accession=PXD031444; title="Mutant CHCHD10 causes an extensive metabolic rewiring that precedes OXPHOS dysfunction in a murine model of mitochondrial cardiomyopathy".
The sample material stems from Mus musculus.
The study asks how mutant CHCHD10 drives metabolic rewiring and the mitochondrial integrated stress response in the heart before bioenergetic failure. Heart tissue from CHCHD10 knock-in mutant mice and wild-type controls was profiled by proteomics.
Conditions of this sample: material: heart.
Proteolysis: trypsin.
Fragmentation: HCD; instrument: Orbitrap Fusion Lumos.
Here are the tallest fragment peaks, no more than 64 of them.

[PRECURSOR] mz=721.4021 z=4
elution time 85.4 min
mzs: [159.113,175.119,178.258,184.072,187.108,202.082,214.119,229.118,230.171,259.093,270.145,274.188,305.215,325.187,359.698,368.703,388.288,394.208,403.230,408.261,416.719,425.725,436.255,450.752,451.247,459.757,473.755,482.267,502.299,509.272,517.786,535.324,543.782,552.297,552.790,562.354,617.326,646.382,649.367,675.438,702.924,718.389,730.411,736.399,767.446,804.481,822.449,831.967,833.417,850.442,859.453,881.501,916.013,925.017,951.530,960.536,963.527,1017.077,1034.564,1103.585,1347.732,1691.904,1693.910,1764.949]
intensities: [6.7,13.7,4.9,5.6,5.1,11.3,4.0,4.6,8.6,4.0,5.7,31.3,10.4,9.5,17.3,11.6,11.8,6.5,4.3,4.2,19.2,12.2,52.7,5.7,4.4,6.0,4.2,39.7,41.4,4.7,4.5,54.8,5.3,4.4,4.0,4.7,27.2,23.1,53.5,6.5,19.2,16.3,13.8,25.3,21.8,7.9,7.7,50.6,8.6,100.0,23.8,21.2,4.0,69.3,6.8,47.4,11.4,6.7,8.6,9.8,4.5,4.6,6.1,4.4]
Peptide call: [TMTpro]-MVNSNLASVEELK[TMTpro]EIDVEVR 99%
PTMs: a TMTpro tag on the N-terminus and a TMTpro tag on K13
Elemental formula: C112[13C]14H214N28[15N]4O41S
Mass error: +2.7 ppm
Share of listed intensity explained: 80%
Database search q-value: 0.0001
Source protein: Pyruvate dehydrogenase E1 component subunit alpha, somatic form, mitochondrial (Pdha1, P35486)
Protein positions: 324-343
Taxon: Mus musculus
Neutral mass: 2881.579 Da
Peak identities:
159.113: int SV-CO
175.119: y1
184.072: int NS-H2O
187.108: int SV
202.082: int NS
214.119: int VN
229.118: int VE
259.093: int EE
274.188: y2
305.215: cleaved tag
403.230: y3
408.261: a1
436.255: b1
502.299: y4
535.324: b2
562.354: int K[TMTpro]E
617.326: y5
646.382: y8++
649.367: b3
675.438: int ELK[TMTpro]
702.924: y9++
718.389: b4-H2O
730.411: y6
736.399: b4
767.446: y10++
804.481: int EELK[TMTpro]
822.449: a5
831.967: y11++
833.417: b5-NH3
850.442: b5
859.453: y7
881.501: y12++
916.013: y13-H2O++
925.017: y13++
951.530: y14-H2O++
960.536: y14++
963.527: b6
1017.077: y15++
1034.564: b7
1103.585: b8-H2O